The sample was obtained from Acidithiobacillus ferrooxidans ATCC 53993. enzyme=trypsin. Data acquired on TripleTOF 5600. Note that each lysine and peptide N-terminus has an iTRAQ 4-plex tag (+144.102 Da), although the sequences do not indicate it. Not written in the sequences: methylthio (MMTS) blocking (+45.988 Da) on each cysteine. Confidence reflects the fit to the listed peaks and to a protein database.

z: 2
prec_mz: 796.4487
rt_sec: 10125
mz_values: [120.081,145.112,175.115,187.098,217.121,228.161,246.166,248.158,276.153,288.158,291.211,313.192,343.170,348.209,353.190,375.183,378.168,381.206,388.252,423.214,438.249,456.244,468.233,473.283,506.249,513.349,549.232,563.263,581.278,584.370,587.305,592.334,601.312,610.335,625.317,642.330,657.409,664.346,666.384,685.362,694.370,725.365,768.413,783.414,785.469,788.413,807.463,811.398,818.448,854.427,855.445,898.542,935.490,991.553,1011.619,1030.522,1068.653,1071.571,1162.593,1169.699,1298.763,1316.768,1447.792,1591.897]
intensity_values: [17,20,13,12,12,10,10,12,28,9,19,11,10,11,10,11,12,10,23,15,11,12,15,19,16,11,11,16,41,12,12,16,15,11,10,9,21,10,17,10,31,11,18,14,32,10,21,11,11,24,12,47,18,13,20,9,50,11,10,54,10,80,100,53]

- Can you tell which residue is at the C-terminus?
  Arginine (R).

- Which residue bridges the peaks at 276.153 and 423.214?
  Delta = 147.061; match: phenylalanine (F) (residue mass 147.068).

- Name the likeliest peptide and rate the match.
  MFTGIIQALGQIR, 99%

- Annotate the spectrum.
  {"y12": 1316.768, "y11": 1169.699, "y10": 1068.653, "y8": 898.542, "b4": 581.278, "y7": 785.469, "b5": 694.370, "b1": 276.153, "b6": 807.463, "y6": 657.409, "y9": 1011.619, "y4": 473.283, "imm. F": 120.081, "b3-H2O": 506.249, "b2": 423.214, "a1": 248.158, "y12-H2O": 1298.763}